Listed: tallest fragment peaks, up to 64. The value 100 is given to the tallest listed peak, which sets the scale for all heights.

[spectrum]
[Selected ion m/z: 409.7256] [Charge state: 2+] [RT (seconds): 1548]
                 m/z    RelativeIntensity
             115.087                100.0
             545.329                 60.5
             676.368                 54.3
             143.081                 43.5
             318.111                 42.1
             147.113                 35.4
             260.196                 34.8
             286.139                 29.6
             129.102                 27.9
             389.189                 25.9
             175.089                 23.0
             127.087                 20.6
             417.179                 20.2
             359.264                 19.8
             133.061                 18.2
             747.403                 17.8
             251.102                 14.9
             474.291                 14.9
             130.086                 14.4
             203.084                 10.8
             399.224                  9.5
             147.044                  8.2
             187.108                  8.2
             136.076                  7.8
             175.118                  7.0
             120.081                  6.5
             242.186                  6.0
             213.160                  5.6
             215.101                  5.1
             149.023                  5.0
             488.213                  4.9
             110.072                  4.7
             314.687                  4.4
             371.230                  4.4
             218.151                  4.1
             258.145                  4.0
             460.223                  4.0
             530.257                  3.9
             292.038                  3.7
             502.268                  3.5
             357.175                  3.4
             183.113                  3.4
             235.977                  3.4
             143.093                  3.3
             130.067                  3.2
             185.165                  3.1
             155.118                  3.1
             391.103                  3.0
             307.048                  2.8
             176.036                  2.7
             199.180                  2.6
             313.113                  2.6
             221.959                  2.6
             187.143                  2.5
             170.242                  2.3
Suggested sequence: AAMADVLK (99%)
Chemical formula: C35H63N9O11S; Calculated mass: 817.4368 Da; Explained intensity: 75%; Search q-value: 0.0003; Precursor neutral mass: 817.437 Da
Fragment ions: {"115.09": "a2", "545.33": "y5", "676.37": "y6", "143.08": "b2", "318.11": "int. MAD", "147.11": "y1", "260.20": "y2", "286.14": "int. ADV", "129.10": "y1-18", "175.09": "int. AM-28", "417.18": "int. MADV", "359.26": "y3", "747.40": "y7", "474.29": "y4", "130.09": "y1-17", "203.08": "int. AM", "399.22": "int. ADVL", "187.11": "int. DV-28", "242.19": "y2-18", "213.16": "int. VL", "215.10": "int. DV", "185.17": "int. VL-28"}

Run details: Proteins were subjected to digestion with trypsin. Setup: Q Exactive, HCD.